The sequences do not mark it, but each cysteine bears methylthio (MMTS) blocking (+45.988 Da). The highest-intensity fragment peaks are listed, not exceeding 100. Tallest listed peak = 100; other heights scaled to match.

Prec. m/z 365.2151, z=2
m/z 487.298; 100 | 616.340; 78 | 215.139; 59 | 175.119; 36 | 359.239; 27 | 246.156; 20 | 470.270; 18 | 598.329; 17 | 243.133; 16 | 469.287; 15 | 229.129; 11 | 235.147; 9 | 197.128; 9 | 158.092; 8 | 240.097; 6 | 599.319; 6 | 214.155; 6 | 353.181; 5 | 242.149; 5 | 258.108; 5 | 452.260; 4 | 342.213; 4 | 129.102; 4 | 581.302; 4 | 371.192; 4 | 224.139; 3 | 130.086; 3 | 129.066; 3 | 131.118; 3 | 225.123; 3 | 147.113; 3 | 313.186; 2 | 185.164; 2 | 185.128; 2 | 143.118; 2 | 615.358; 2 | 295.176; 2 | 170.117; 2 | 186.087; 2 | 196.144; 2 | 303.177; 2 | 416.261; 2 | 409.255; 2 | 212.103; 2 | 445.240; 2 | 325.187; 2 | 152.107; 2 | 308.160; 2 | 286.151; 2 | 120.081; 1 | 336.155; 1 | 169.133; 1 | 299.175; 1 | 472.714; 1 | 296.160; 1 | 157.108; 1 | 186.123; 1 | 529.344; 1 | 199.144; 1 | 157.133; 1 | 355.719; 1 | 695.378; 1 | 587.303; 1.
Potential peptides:
1. IEGAIAR - 98%
Modifications: none
Theoretical neutral mass: 728.4181 Da
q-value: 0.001
Interpreted peaks: 175.119 y1, 246.156 y2, 359.239 y3, 487.298 y5, 616.340 y6, 243.133 b2, 371.192 b4, 157.108 y1-H2O, 158.092 y1-NH3, 229.129 y2-NH3, 342.213 y3-NH3, 470.270 y5-NH3, 598.329 y6-H2O, 599.319 y6-NH3, 225.123 b2-H2O, 353.181 b4-H2O, 215.139 a2, 129.066 int. GA, 157.133 int. AI-CO, 185.128 int. AI, 240.097 int. EGA-H2O, 242.149 int. GAI, 258.108 int. EGA, 313.186 int. GAIA

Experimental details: Species: Marchantia polymorpha. Protease: trypsin. Instrument and fragmentation method: Orbitrap Exploris 480, HCD.